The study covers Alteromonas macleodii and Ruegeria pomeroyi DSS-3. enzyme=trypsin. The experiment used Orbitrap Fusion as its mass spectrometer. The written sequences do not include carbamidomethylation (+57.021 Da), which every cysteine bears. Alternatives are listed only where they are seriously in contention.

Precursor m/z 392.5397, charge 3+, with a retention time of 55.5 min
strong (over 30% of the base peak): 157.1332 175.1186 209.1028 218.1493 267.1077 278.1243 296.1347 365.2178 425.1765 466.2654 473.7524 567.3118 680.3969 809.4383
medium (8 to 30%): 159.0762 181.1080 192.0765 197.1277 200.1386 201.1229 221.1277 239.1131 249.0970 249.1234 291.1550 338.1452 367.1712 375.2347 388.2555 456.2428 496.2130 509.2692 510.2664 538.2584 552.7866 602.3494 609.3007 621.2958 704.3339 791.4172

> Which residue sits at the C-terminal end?
Lysine, i.e. K.

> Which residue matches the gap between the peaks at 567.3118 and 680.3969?
Peak-to-peak difference 113.0851; matches leucine or isoleucine (L/I), residue mass 113.0841.

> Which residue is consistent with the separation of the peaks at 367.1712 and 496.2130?
gap=129.0418; residue=glutamate (E); residue mass=129.0426

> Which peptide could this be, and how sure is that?
ASAHELTTFAK - 99%

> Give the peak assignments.
y2+ 218.1493, y3+ 365.2178, y4+ 466.2654, y5+ 567.3118, y6+ 680.3969, y7+ 809.4383, y8++ 473.7524, y9++ 509.2692, y10++ 552.7866, b2+ 159.0762, b4+ 367.1712, b5+ 496.2130, b6+ 609.3007, y2-H2O+ 200.1386, y2-NH3+ 201.1229, internal AH-CO 181.1080, internal AH 209.1028, internal TF-CO 221.1277, internal HE-CO 239.1131, internal HE-H2O 249.0970, internal TF 249.1234, internal HE 267.1077, internal SAH-H2O 278.1243, internal SAH 296.1347, internal AHE 338.1452, internal SAHE 425.1765

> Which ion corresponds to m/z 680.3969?
mz=680.3969; ion=y6+; description=the last 6 residues (LTTFAK), charge 1+

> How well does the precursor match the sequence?
The theoretical value, m/z 392.5400, yields a relative error of -0.8 ppm.